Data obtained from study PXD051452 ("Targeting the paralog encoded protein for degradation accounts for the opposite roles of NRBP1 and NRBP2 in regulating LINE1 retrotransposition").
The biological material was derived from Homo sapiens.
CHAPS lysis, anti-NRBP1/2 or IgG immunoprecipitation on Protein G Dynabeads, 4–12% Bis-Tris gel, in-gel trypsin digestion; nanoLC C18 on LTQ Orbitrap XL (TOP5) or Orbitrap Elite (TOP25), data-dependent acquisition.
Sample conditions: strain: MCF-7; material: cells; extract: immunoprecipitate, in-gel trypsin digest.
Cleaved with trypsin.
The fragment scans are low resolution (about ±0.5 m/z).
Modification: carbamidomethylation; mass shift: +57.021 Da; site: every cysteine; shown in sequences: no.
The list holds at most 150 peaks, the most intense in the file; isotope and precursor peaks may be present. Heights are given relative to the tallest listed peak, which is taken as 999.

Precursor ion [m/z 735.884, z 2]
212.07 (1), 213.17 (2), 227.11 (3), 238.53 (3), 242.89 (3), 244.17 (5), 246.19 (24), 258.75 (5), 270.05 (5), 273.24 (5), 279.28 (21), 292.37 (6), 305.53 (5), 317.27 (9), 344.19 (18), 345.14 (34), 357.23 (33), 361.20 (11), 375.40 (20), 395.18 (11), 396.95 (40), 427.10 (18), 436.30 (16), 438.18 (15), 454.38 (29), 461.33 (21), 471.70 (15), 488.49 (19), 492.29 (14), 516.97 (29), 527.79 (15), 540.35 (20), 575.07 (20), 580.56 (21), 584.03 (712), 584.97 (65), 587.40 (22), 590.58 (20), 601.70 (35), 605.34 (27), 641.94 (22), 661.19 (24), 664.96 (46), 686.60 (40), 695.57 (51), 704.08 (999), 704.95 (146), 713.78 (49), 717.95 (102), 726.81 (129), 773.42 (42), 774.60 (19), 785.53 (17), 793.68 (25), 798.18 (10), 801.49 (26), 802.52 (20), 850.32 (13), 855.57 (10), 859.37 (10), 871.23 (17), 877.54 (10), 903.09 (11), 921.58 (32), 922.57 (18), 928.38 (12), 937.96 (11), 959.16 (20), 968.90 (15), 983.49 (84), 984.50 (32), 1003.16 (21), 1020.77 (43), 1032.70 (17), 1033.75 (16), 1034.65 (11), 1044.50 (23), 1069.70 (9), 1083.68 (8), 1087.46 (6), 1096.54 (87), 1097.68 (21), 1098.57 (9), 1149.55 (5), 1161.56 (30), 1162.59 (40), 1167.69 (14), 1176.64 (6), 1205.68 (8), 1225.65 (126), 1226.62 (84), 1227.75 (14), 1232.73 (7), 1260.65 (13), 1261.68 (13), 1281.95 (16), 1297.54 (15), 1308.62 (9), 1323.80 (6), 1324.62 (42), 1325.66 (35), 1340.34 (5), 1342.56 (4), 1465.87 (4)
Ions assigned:
- y2 +VK, 246.19
- y10(2+), 584.03
- b6, 773.42
- b8 +PL, 983.49
- b9 +L, 1096.54
- b10 +E, 1225.65
- b11 +V, 1324.62
- y3-H2O, 357.23
- precursor-H2O(2+), 726.81
- b6 iso1, 774.60
- b8 iso1, 984.50
- b9 iso1, 1097.68
- b10 iso1, 1226.62
- b11 iso1, 1325.66
Best match: [Acetyl]-M[Oxidation]DPQRSPLLEVK - 0.99
Modified residues: acetylation on the N-terminus and oxidation on M1 | Cleavages seen: 6 of 11 | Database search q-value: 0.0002 | Source protein: Kinesin-like protein KIFC1 (KIFC1, Q9BW19) | Position in protein: 1-12 | Observed mass: 1469.753 Da